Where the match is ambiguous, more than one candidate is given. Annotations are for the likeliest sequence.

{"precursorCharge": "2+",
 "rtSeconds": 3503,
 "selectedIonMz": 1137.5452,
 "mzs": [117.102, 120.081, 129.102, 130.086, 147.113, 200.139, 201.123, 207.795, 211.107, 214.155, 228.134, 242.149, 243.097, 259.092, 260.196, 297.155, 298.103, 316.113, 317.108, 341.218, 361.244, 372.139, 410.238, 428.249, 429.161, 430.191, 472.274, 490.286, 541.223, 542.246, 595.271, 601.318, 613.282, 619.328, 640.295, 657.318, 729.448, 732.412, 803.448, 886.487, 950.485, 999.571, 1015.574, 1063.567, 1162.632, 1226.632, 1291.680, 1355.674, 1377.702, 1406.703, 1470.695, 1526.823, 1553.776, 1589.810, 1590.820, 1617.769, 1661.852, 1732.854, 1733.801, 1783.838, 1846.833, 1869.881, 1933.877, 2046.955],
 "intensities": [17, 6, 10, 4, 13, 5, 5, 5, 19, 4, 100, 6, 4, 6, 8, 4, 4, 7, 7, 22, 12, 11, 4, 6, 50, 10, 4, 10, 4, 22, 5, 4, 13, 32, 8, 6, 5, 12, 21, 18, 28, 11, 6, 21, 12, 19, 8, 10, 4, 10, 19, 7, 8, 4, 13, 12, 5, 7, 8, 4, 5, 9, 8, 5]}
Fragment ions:
y1 +K: 147.11
y2 +I: 260.20
y3 +T: 361.24
y4 +Q[Deamidated]: 490.29
y5 +E: 619.33
y6 +I: 732.41
y7 +A: 803.45
y8 +M[Oxidation]: 950.49
y9 +I: 1063.57
y10 +Y: 1226.63
y11 +E: 1355.67
y12 +D: 1470.70
y13 +F: 1617.77
y15 +ND: 1846.83
y16 +S: 1933.88
y17 +L: 2046.96
b2 +VQ: 228.13
b3 +L: 341.22
b4 +S: 428.25
b6 +ND: 657.32
y1-H2O: 129.10
y1-NH3: 130.09
y4-H2O: 472.27
y5-H2O: 601.32
y8-CH4SO: 886.49
y9-CH4SO: 999.57
y10-CH4SO: 1162.63
y11-CH4SO: 1291.68
y12-CH4SO: 1406.70
y13-CH4SO: 1553.78
y16-CH4SO: 1869.88
b2-NH3: 211.11
b4-H2O: 410.24
b6-NH3: 640.30
a2: 200.14
int. LS: 201.12
int. QL-CO: 214.16
int. QL: 242.15
int. EQ[Deamidated]: 259.09
int. SND: 317.11
int. LSND: 430.19
imm. F: 120.08
Top candidate: VQLSNDFDEYIM[Oxidation]AIEQ[Deamidated]TIK - 0.99
Formula: C100H156N22O36S
Matched intensity: 72%
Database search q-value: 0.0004
Protein's organism: Homo sapiens
Measured neutral mass: 2273.076 Da
Order not fixed by the main ion series: V1-Q2, N5-D6

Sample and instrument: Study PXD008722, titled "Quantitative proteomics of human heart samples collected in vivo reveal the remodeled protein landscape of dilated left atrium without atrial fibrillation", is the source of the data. The sample analysed here came from Homo sapiens. Recorded for this sample: material: right atrium biopsy; clinical group: mitral valve regurgitation; fraction: 9. Cleavage enzyme: trypsin. Which instrument and fragmentation? Q Exactive and HCD.